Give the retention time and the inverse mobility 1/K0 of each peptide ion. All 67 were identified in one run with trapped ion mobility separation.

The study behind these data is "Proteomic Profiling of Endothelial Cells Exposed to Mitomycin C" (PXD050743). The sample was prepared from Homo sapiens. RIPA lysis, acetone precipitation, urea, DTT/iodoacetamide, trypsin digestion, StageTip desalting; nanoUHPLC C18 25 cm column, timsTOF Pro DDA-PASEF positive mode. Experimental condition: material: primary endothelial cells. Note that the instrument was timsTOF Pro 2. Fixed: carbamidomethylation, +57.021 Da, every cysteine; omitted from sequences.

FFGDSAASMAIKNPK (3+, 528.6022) RT 29.0 min; 1/K0 = 0.852
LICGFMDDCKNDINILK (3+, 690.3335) RT 46.4 min; 1/K0 = 0.881
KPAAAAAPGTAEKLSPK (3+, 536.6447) RT 10.9 min; 1/K0 = 0.885
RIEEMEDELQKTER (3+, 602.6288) RT 18.0 min; 1/K0 = 0.884
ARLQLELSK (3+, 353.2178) RT 21.4 min; 1/K0 = 0.741
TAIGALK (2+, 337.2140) RT 13.9 min; 1/K0 = 0.686
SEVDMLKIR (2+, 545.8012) RT 25.7 min; 1/K0 = 0.886
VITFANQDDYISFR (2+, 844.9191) RT 46.5 min; 1/K0 = 1.089
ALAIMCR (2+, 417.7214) RT 21.7 min; 1/K0 = 0.774
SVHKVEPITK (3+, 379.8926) RT 7.4 min; 1/K0 = 0.734
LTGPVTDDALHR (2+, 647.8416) RT 17.9 min; 1/K0 = 0.931
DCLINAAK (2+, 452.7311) RT 15.5 min; 1/K0 = 0.807
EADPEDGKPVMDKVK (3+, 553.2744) RT 11.6 min; 1/K0 = 0.816
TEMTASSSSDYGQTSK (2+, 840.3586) RT 9.5 min; 1/K0 = 1.053
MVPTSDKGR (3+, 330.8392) RT 6.2 min; 1/K0 = 0.677
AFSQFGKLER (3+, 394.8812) RT 21.3 min; 1/K0 = 0.762
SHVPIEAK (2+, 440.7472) RT 8.6 min; 1/K0 = 0.843
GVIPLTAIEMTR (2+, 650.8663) RT 50.1 min; 1/K0 = 0.967
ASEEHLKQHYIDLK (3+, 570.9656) RT 14.8 min; 1/K0 = 0.848
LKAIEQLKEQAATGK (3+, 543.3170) RT 17.7 min; 1/K0 = 0.808
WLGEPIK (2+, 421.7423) RT 26.1 min; 1/K0 = 0.774
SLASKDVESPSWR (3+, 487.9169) RT 18.6 min; 1/K0 = 0.781
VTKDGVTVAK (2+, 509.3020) RT 7.5 min; 1/K0 = 0.861
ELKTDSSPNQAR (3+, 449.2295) RT 6.6 min; 1/K0 = 0.767
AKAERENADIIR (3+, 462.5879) RT 8.8 min; 1/K0 = 0.785
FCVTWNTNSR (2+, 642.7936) RT 28.6 min; 1/K0 = 0.944
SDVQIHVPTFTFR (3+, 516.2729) RT 47.0 min; 1/K0 = 0.808
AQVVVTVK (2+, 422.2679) RT 15.4 min; 1/K0 = 0.795
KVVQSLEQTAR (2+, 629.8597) RT 10.8 min; 1/K0 = 0.954
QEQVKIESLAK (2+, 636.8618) RT 17.4 min; 1/K0 = 0.997
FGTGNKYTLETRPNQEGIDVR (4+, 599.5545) RT 23.9 min; 1/K0 = 0.886
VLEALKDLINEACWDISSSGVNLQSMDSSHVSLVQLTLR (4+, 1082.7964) RT 62.9 min; 1/K0 = 1.065
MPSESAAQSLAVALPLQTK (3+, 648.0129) RT 49.7 min; 1/K0 = 0.962
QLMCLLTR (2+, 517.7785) RT 35.9 min; 1/K0 = 0.861
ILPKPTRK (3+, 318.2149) RT 7.0 min; 1/K0 = 0.711
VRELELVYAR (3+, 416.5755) RT 26.6 min; 1/K0 = 0.760
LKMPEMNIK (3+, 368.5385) RT 27.7 min; 1/K0 = 0.749
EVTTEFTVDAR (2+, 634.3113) RT 24.3 min; 1/K0 = 0.920
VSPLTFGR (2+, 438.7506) RT 27.2 min; 1/K0 = 0.783
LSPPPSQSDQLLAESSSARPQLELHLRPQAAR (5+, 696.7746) RT 38.9 min; 1/K0 = 0.961
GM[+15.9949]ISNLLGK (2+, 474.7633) RT 25.3 min; 1/K0 = 0.821
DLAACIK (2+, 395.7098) RT 17.5 min; 1/K0 = 0.754
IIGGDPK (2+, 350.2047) RT 8.4 min; 1/K0 = 0.726
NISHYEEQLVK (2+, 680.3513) RT 19.0 min; 1/K0 = 1.012
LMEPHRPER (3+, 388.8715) RT 7.9 min; 1/K0 = 0.712
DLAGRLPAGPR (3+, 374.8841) RT 19.2 min; 1/K0 = 0.731
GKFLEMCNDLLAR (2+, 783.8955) RT 38.8 min; 1/K0 = 1.065
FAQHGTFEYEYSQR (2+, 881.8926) RT 19.3 min; 1/K0 = 1.095
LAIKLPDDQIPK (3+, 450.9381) RT 36.0 min; 1/K0 = 0.819
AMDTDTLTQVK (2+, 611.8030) RT 20.0 min; 1/K0 = 0.934
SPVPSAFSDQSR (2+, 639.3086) RT 19.4 min; 1/K0 = 0.933
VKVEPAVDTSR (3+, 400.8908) RT 11.3 min; 1/K0 = 0.729
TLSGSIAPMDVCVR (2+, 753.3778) RT 36.9 min; 1/K0 = 1.011
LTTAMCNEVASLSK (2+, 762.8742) RT 30.5 min; 1/K0 = 1.014
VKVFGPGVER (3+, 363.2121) RT 16.6 min; 1/K0 = 0.700
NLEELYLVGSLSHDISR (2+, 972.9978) RT 53.7 min; 1/K0 = 1.247
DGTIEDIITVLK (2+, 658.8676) RT 58.7 min; 1/K0 = 0.954
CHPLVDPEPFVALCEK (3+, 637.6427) RT 44.6 min; 1/K0 = 0.840
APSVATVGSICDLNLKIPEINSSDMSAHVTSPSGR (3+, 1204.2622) RT 52.6 min; 1/K0 = 1.225
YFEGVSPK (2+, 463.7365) RT 16.8 min; 1/K0 = 0.814
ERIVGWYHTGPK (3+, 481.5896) RT 17.7 min; 1/K0 = 0.794
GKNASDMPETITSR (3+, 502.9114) RT 13.8 min; 1/K0 = 0.796
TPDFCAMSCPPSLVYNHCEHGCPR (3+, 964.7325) RT 33.9 min; 1/K0 = 1.040
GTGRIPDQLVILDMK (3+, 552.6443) RT 46.3 min; 1/K0 = 0.820
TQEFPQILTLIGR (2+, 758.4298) RT 59.7 min; 1/K0 = 1.029
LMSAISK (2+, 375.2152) RT 13.2 min; 1/K0 = 0.742
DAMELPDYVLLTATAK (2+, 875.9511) RT 59.0 min; 1/K0 = 1.097